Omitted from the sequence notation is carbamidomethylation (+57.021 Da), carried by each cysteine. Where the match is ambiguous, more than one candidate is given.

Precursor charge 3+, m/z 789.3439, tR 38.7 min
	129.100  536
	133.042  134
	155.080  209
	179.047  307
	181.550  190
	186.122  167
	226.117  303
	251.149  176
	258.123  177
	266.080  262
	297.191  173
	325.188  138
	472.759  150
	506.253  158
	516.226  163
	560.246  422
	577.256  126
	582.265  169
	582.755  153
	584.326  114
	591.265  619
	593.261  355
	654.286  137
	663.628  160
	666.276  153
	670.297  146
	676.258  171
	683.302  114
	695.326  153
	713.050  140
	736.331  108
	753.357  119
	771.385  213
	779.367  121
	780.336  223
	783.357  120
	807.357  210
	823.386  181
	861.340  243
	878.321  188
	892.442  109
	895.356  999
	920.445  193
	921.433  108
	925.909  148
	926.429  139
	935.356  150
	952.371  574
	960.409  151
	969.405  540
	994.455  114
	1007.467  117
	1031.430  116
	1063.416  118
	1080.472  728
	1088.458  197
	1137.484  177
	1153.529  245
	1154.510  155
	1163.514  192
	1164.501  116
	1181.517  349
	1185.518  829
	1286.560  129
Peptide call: RYWCNDGKTPGAVNACHLSC (99%)
Error: -2.2 ppm | Intensity explained: 63% | Backbone bonds with an ion: 16 of 19 | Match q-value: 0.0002 | Protein match: Lysozyme C (LYZ, P61626) | Residues: 80-99 | Neutral mass: 2365.010 Da
Interpreted peaks: {"179.047": "y1", "266.080": "y2", "516.226": "y4", "676.258": "y5", "861.340": "y7", "960.409": "y8", "1031.430": "y9", "1088.458": "y10", "1185.518": "y11", "593.261": "y11(2+)", "1286.560": "y12", "736.331": "y14(2+)", "506.253": "b3", "666.276": "b4", "780.336": "b5", "895.356": "b6", "952.371": "b7", "1080.472": "b8", "1181.517": "b9", "591.265": "b9(2+)", "753.357": "b13(2+)", "925.909": "b16(2+)", "994.455": "b17(2+)", "878.321": "b6-NH3", "935.356": "b7-NH3", "1163.514": "b9-H2O", "1164.501": "b9-NH3", "582.265": "b9-H2O(2+)", "582.755": "b9-NH3(2+)", "1153.529": "a9", "783.357": "parent-H2O(3+)", "226.117": "int PGA", "251.149": "int HL", "325.188": "int PGAV", "133.042": "C(cam) immonium"}

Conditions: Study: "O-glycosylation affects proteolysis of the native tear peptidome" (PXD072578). The sample originates from Homo sapiens. Conditions of this sample: material: tear fluid; extract: endogenous peptides (10 kDa filtrate). These peptides were analyzed without prior protease digestion. Fragmentation by HCD; spectra measured on Orbitrap Eclipse.